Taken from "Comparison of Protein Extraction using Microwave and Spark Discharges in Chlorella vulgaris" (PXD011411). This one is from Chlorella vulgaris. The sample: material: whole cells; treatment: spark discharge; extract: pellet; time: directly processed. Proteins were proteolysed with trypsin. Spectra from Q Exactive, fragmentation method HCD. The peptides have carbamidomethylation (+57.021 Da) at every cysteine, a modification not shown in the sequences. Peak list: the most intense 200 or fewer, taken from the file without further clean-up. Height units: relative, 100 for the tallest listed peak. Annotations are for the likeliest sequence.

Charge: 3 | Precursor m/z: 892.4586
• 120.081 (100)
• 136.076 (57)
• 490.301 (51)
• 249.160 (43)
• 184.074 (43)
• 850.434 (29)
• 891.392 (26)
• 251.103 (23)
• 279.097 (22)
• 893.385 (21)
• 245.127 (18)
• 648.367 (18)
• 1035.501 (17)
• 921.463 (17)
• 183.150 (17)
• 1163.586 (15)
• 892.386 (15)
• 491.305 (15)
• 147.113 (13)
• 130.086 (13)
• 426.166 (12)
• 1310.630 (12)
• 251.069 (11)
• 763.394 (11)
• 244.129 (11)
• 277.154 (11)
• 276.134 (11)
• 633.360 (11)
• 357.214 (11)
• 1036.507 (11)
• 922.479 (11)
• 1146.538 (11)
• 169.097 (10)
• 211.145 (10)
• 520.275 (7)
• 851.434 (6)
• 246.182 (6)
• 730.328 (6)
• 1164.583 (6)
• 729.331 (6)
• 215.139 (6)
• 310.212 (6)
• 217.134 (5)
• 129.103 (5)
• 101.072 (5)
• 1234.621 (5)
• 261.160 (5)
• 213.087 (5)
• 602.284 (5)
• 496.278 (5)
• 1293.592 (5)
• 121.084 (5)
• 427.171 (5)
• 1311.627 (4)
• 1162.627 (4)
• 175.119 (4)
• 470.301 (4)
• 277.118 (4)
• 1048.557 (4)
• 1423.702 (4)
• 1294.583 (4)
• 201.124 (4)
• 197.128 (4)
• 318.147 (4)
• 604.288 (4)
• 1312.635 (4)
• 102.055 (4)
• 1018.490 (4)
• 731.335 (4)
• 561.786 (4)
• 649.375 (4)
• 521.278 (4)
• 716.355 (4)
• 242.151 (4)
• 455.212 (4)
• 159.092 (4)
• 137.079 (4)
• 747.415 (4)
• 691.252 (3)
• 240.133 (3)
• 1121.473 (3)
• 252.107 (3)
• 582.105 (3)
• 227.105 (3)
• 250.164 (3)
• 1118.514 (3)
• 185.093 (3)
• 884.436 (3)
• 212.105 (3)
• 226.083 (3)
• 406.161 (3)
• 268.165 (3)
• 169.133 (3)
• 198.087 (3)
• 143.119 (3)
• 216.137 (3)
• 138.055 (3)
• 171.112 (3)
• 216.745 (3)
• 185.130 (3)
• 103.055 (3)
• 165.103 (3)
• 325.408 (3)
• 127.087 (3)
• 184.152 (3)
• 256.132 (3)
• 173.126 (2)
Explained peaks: 147.113 y1 +K, 246.182 y2 +V, 197.128 y3(2+) +F, 490.301 y4 +P, 648.367 y6 +GT, 763.394 y7 +D, 850.434 y8 +S, 921.463 y9 +A, 1035.501 y10 +N, 1310.630 y12 +FQ, 1423.702 y13 +L, 277.154 b2 +YI, 520.275 b5 +SGV, 633.360 b6 +I, 129.103 y1-H2O, 130.086 y1-NH3, 1018.490 y10-NH3, 1146.538 y11-NH3, 1293.592 y12-NH3, 1234.621 b11-H2O, 249.160 a2, 201.124 int(IS), 215.139 int(TL), 217.134 int(PF-CO), 244.129 int(SGV), 245.127 int(PF), 261.160 int(LF), 276.134 int(FQ), 277.118 int(FE), 357.214 int(ISGV), 406.161 int(FEE), 101.072 imm(Q), 102.055 imm(E), 120.081 imm(F), 136.076 imm(Y), 121.084 imm(F) 13C, 137.079 imm(Y) 13C, 250.164 a2 13C, 491.305 y4 13C, 521.278 b5 13C, 649.375 y6 13C, 851.434 y8 13C, 1036.507 y10 13C, 1311.627 y12 13C, 1312.635 y12 13C2
ID: YISGVILFEETLFQNASDGTPFVK - near certain, 99%
Mods: none | Chemical formula: C125H187N27O38 | Share of listed intensity explained: 59% | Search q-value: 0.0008 | Species: Chlorella vulgaris | Observed mass: 2674.354 Da